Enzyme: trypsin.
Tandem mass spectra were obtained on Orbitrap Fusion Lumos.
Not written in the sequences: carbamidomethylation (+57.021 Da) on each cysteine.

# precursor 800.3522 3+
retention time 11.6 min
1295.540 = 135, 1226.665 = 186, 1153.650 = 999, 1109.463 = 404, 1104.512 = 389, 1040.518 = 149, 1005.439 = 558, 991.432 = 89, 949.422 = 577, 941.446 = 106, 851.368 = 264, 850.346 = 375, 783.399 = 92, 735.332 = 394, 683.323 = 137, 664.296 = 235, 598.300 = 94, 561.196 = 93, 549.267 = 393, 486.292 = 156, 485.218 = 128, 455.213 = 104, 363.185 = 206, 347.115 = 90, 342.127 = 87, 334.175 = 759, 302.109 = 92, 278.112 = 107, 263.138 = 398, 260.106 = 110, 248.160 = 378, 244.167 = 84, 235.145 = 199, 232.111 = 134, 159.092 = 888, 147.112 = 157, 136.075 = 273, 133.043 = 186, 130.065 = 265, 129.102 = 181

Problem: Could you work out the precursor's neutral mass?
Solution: It comes to 2398.035 Da, via (m/z − 1.00728) × 3.

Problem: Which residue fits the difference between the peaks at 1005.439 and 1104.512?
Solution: Taking the difference yields 99.073, in agreement with valine (V), residue mass 99.068.

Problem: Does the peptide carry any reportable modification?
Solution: Yes, the peptide is modified: oxidation on M5.

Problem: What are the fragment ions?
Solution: immonium W (159.092); y(8) (949.422); b(10) (1005.439); y(9) (1109.463); y(6) (735.332); y(4) (549.267); b(11) (1104.512); y(2) (248.160); y(7) (850.346); immonium Y (136.075); y(5) (664.296); y(3) (363.185); immonium C(cam) (133.043); y(1)-H2O (129.102); y(1) (147.112); b(11)-CH4SO (1040.518); y(10) (1295.540); int(CV-CO) (232.111); int(CV) (260.106); b(10)-CH4SO (941.446); int(WC) (347.115); a(3) (244.167)

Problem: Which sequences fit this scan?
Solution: LGTYM[Oxidation]GHTGAVWCVDADWDTK
Certainty: near certain

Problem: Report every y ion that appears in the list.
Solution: y1, y2, y3, y4, y5, y6, y7, y8, y9 and y10.

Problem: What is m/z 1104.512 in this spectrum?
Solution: The ion b(11) accounts for m/z 1104.512: the first 11 residues (LGTYMGHTGAV), charge 1+.